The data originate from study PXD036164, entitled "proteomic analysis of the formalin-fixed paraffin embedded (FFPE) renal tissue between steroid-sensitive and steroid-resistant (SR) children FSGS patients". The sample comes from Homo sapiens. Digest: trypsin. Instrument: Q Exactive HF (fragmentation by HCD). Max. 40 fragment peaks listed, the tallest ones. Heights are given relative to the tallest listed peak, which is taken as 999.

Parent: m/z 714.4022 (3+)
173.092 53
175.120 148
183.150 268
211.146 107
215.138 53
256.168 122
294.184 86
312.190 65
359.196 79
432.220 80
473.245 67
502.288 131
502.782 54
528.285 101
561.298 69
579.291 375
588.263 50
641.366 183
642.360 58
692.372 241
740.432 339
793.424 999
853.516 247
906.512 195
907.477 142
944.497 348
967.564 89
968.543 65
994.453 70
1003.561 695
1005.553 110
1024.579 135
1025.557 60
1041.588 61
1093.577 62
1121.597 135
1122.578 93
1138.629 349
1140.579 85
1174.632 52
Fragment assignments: {"175.12": "y1 +R", "432.22": "y3 +QE", "579.29": "y4 +F", "692.37": "y5 +I", "793.42": "y6 +T", "906.51": "y7 +I", "1003.56": "y8 +P", "502.29": "y8^2+", "1174.63": "y10 +GN", "528.29": "b5", "641.37": "b6 +L", "740.43": "b7 +V", "853.52": "b8 +I", "967.56": "b9 +N", "1024.58": "b10 +G", "1138.63": "b11 +N", "1121.60": "b11-17", "561.30": "b11-17^2+", "173.09": "a2", "183.15": "int(PI-28)", "211.15": "int(PI)", "215.14": "int(IT)"}
First choice: AENGK(me2)LVINGNPITIFQER
How sure: probable
PTMs: dimethylation on K5 | Calculated monoisotopic mass: 2140.1641 Da | Matched intensity: 75% | Bond coverage: 13 of 18 | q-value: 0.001 | Source protein: Glyceraldehyde-3-phosphate dehydrogenase (GAPDH, P04406) | Residues: 62-80 | Precursor neutral mass: 2140.185 Da